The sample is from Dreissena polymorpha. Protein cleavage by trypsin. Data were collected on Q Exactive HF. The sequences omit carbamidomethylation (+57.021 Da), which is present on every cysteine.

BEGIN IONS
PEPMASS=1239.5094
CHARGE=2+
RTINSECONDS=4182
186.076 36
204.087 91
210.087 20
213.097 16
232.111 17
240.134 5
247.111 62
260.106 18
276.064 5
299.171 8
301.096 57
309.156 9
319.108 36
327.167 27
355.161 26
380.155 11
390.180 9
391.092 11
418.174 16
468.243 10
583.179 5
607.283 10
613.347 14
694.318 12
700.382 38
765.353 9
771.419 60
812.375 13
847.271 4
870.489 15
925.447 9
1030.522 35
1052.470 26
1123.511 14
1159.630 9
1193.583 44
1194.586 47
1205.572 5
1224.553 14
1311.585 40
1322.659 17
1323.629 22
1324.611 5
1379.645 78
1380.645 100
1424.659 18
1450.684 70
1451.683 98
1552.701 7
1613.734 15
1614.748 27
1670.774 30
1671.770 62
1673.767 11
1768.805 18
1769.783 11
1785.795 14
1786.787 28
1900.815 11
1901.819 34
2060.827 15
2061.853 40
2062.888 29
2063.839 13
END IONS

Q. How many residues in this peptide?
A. 22 residues.

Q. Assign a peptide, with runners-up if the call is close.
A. GTCVCDDGYAGEYCVASRPLPM (confident, 99%)

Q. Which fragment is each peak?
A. y2 (247.111), b3-18 (301.096), b3 (319.108), a4 (390.180), internal CDD (391.092), b4 (418.174), y5 (613.347), y6 (700.382), y7 (771.419), b8-18 (847.271), y8 (870.489), y9 (1030.522), y10 (1193.583), y10 iso1 (1194.586), y12 (1379.645), y12 iso1 (1380.645), y13 (1450.684), y13 iso1 (1451.683), y14 (1613.734), y14 iso1 (1614.748), y15 (1670.774), y16 (1785.795), y16 iso1 (1786.787), y17 (1900.815)

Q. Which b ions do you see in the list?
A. b3 and b4.

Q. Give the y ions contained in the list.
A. y2, y5, y6, y7, y8, y9, y10, y12, y13, y14, y15, y16 and y17.

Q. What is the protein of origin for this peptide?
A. Reelin (DPMN_131701, A0A9D4FR46), residues 580 to 601; the same sequence is also encoded elsewhere (other genes: 1).

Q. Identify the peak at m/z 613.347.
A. The annotation at m/z 613.347 is y5, which stands for the last 5 residues (RPLPM), charge 1+.